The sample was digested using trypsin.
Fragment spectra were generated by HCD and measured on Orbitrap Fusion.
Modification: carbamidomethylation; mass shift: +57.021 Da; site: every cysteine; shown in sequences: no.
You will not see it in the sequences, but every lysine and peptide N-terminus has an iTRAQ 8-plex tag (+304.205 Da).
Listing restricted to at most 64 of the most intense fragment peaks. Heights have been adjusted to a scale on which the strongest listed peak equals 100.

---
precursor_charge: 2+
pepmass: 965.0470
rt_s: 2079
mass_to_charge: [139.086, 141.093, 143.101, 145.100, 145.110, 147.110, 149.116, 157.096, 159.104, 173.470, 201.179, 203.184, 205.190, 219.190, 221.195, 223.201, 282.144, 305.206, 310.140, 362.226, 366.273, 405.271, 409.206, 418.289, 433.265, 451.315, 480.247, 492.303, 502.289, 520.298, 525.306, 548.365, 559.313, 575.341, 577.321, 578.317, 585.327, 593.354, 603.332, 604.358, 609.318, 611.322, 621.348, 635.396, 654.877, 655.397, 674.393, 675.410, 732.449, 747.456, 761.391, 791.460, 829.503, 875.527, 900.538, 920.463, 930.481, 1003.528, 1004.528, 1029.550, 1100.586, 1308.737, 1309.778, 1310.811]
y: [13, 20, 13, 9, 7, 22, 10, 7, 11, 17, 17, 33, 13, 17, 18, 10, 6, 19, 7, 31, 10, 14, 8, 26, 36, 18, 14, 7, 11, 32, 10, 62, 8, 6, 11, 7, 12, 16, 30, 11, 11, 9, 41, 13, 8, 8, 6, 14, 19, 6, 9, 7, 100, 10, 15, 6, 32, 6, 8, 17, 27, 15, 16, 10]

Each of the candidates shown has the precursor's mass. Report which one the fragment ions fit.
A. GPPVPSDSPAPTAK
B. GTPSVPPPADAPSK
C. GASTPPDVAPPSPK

C fits best. In terms of matched b and y ions, the counts are 2 for A, 2 for B and 14 for C.

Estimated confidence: almost certain
Peak identities: 282.144 internal PPS | 310.140 internal PPD | 362.226 b1 | 405.271 a2 | 409.206 internal PPDV | 433.265 b2 | 451.315 y1 | 492.303 a3 | 502.289 b3-H2O | 520.298 b3 | 548.365 y2 | 593.354 a4 | 603.332 b4-H2O | 621.348 b4 | 635.396 y3 | 654.877 y10²⁺ | 732.449 y4 | 829.503 y5 | 900.538 y6 | 930.481 b7 | 1029.550 b8 | 1100.586 b9 | 1308.737 y10